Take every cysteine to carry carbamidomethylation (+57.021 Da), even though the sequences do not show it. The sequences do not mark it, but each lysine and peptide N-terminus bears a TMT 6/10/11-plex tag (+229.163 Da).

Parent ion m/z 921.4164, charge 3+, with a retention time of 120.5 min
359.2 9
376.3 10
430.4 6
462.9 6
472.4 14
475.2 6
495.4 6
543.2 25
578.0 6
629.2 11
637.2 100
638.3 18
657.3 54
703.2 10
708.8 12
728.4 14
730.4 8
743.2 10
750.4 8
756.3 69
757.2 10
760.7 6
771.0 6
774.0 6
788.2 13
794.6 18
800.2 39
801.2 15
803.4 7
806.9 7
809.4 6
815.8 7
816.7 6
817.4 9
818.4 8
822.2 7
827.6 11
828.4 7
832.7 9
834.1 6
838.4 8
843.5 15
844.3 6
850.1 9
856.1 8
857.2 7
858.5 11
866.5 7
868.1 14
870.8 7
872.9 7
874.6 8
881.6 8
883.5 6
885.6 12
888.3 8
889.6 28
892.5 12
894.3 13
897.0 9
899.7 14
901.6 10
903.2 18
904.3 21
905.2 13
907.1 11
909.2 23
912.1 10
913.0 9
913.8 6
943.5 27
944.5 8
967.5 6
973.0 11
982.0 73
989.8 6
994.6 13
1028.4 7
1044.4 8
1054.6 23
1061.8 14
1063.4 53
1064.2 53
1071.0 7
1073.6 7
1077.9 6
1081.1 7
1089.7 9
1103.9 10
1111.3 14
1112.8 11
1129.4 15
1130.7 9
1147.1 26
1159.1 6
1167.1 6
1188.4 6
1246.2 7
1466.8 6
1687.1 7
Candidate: YYSSNVGEEM[Oxidation]DLTDLYPYDSR 0.99
Chemical formula: C118[13C]4H177N26[15N]O44S; Intensity explained: 32%; Backbone bonds with an ion: 8 of 20; Residues the ladder does not order: Y1-Y2, N5-V6, G7-M10, L12-T13, D14-L15, P17-R21
Fragment ions: 637.2 [y5] | 800.2 [y6] | 1028.4 [y8] | 1103.9 [y19^2] | 730.4 [b4] | 943.5 [b6] | 703.2 [b10^2] | 760.7 [b11^2] | 868.1 [b13^2] | 982.0 [b15^2] | 1063.4 [b16^2] | 872.9 [y14-18^2] | 973.0 [b15-18^2] | 1054.6 [b16-18^2] | 817.4 [y13^2 or b12^2] | 1129.4 [y9 or b8] | 638.3 [y5 13C] | 801.2 [y6 13C] | 944.5 [b6 13C]

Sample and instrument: Sampled organism(s): Paratrimastix pyriformis. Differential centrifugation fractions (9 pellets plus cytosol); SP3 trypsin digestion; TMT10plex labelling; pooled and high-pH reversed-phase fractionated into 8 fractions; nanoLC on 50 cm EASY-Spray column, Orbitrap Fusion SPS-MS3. Recorded for this sample: material: cells; tmt channels: differential centrifugation subcellular fractions (LOPIT). Digest: trypsin. The mass spectrometer used was Orbitrap Fusion, with CID as the fragmentation method. Fragment tolerance: 0.5 m/z.